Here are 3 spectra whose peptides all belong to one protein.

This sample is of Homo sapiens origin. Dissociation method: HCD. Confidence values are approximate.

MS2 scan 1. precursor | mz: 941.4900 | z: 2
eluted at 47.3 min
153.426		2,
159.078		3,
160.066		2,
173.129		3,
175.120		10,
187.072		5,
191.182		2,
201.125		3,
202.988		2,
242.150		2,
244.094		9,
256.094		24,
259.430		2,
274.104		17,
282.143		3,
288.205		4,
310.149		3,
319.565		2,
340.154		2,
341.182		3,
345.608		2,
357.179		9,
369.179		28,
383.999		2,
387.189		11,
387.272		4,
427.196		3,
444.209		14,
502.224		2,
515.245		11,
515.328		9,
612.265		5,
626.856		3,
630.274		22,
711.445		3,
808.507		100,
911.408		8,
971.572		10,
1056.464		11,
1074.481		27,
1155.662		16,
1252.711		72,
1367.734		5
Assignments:
159.078 → a2
173.129 → int(SL-CO)
175.120 → y1
187.072 → b2
201.125 → int(SL)
242.150 → int(LQ)
244.094 → int(QD)
256.094 → b3-H2O
274.104 → b3
282.143 → int(PPS)
288.205 → y2
357.179 → int(LQD)
369.179 → b4-H2O
387.189 → b4
387.272 → y3
444.209 → int(SLQD)
515.245 → b5
515.328 → y4
612.265 → b6-H2O
626.856 → y11(2+)
630.274 → b6
711.445 → y6
808.507 → y7
911.408 → b9
971.572 → y8
1056.464 → b10-H2O
1074.481 → b10
1155.662 → y10
1252.711 → y11
1367.734 → y12
Peptide call: DASLQDPPSYPPVQVIR (99%)

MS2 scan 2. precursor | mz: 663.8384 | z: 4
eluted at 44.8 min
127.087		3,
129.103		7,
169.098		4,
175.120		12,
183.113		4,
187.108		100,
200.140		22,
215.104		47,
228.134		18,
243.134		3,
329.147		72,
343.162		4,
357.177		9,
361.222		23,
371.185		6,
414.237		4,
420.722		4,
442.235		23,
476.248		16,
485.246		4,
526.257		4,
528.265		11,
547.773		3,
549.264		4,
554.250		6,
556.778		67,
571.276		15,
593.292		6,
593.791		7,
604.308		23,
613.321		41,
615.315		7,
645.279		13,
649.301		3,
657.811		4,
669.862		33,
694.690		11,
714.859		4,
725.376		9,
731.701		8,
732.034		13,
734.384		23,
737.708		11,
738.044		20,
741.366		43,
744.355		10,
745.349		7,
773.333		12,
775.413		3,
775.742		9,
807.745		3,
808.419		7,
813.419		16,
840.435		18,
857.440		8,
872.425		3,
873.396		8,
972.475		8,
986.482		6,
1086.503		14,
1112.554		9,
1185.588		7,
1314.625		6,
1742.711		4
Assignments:
175.120 → y1
187.108 → a2
200.140 → int(NL-CO)
215.104 → b2
228.134 → int(NL)
243.134 → int(LE)
329.147 → b3
343.162 → int(ENV)
357.177 → int(NLE)
361.222 → y3
371.185 → y6(2+)
414.237 → a4
420.722 → y7(2+)
442.235 → b4
476.248 → y4
528.265 → y9(2+)
547.773 → y10-H2O(2+)
554.250 → b5-NH3
556.778 → y10(2+)
571.276 → b5
593.292 → b11(2+)
593.791 → b11(2+) M+1
604.308 → y5
613.321 → y11(2+)
649.301 → b12-NH3(2+)
657.811 → b12(2+)
669.862 → y12(2+)
694.690 → y19(3+)
725.376 → y13-H2O(2+)
734.384 → y13(2+)
737.708 → y20(3+)
738.044 → y20(3+) M+1
741.366 → y6
775.413 → y21(3+)
813.419 → y22(3+)
840.435 → y7
972.475 → b9
1086.503 → b10
1112.554 → y10
1185.588 → b11
1314.625 → b12
Peptide call: DVNLEGSKENVELLGSQVHQDSVR (99%)

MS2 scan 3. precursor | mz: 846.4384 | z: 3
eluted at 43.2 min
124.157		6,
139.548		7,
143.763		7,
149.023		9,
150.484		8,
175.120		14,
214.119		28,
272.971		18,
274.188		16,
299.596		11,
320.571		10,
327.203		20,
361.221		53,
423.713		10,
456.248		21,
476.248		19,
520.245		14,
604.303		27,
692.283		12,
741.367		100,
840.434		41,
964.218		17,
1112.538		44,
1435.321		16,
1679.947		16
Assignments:
175.120 → y1
214.119 → b2
274.188 → y2
327.203 → b3
361.221 → y3
456.248 → b4
476.248 → y4
604.303 → y5
741.367 → y6
840.434 → y7
1112.538 → y10
Peptide call: VNLEGSKENVELLGSQVHQDSVR (99%)

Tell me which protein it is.
Transmembrane protein 44 (TMEM44, Q2T9K0).

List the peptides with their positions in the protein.
DASLQDPPSYPPVQVIR (404-420), DVNLEGSKENVELLGSQVHQDSVR (444-467), VNLEGSKENVELLGSQVHQDSVR (445-467).

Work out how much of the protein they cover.
41 out of 475 residues (9%).